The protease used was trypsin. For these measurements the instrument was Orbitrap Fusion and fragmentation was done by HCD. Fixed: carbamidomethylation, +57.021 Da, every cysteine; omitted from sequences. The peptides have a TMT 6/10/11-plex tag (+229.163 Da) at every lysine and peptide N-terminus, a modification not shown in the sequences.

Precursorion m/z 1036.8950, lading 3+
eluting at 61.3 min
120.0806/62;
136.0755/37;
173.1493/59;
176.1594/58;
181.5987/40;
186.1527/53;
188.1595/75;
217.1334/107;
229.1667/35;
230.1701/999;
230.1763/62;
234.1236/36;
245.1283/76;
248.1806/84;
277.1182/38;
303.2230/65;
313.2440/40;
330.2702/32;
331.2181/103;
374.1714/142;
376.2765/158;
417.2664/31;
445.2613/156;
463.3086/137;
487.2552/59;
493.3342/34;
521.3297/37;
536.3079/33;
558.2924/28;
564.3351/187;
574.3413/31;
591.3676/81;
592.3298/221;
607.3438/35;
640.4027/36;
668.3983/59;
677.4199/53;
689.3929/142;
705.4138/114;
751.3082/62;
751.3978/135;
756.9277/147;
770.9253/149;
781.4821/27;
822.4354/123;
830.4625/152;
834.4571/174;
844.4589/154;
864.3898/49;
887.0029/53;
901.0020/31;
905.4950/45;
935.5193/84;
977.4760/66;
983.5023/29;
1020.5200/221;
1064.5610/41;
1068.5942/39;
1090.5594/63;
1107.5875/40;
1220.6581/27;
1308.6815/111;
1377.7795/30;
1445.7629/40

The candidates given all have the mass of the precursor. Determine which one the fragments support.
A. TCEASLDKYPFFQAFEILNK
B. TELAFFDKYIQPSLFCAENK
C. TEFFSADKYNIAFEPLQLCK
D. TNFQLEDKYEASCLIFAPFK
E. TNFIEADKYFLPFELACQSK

Option E.

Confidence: high, 99%
Fragment matches: 120.0806 = imm(F), 136.0755 = imm(Y), 217.1334 = int(PF-CO), 230.1701 = whole tag, 245.1283 = int(PF), 277.1182 = int(FE), 303.2230 = a1, 331.2181 = b1, 374.1714 = int(PFE), 376.2765 = y1, 417.2664 = a2, 445.2613 = b2, 463.3086 = y2, 487.2552 = int(LPFE), 493.3342 = int(KY-CO), 521.3297 = int(KY), 558.2924 = int(PFELA), 564.3351 = a3, 574.3413 = y3-NH3, 591.3676 = y3, 592.3298 = b3, 668.3983 = int(KYF), 677.4199 = a4, 689.3929 = b8(2+), 705.4138 = b4, 751.3978 = y4, 770.9253 = b9(2+), 781.4821 = int(KYFL), 822.4354 = y5, 834.4571 = b5, 844.4589 = b10(2+), 901.0020 = b11(2+), 905.4950 = b6, 935.5193 = y6, 1020.5200 = b7, 1064.5610 = y7, 1308.6815 = y9, 1377.7795 = b8